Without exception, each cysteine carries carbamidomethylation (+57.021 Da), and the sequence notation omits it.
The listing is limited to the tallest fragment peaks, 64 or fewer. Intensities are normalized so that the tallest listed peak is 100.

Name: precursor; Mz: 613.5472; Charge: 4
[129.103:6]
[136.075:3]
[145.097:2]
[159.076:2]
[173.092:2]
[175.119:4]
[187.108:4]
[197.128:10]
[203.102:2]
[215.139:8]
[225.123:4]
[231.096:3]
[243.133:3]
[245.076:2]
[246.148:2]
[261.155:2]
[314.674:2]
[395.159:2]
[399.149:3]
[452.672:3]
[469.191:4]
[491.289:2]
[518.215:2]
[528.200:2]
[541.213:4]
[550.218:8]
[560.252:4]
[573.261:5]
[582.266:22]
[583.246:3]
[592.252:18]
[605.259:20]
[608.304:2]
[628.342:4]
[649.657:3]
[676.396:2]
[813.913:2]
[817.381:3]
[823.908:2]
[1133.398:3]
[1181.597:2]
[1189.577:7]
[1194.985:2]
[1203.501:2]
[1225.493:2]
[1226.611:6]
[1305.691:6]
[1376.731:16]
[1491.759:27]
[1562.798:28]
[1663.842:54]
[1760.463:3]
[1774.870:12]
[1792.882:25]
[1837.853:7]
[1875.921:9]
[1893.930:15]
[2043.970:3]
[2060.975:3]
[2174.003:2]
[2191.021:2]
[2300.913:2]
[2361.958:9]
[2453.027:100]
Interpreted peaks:
* 261.155 = y2 +NK
* 197.128 = y5 3+ +SLK
* 676.396 = y6 +S
* 1305.691 = y11
* 1376.731 = y12 +A
* 1491.759 = y13 +D
* 1562.798 = y14 +A
* 1663.842 = y15 +T
* 1792.882 = y16 +E
* 1893.930 = y17 +T
* 243.133 = b2 +EL
* 2191.021 = b20
* 129.103 = y1-H2O
* 823.908 = y15-NH3 2+
* 1774.870 = y16-H2O
* 1875.921 = y17-H2O
* 225.123 = b2-H2O
* 469.191 = b4-H2O
* 2174.003 = b20-NH3
* 215.139 = a2
* 145.097 = internal AT-CO
* 173.092 = internal AT
* 187.108 = internal VS
* 203.102 = internal TE-CO
* 231.096 = internal TE
* 245.076 = internal ED
Ranking:
  ELEDATETADAMNREVSSLKNK: 0.99
Mods: none | Mass error: +0.1 ppm | Explained intensity: 48% | Backbone bonds with an ion: 11 of 21 | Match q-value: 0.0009 | Neutral mass: 2450.160 Da

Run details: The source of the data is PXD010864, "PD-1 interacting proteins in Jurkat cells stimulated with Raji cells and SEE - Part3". Taxonomy: Homo sapiens. The sample: strain: Jurkat T cells with Raji B cells; material: cell lysate; extract: Strep-Tactin affinity purification of PD-1 complexes. Proteolysis was carried out with trypsin. The experiment used Orbitrap Fusion Lumos as its mass spectrometer. Fragment peaks have been charge-reduced to 1+ wherever their charge could be determined.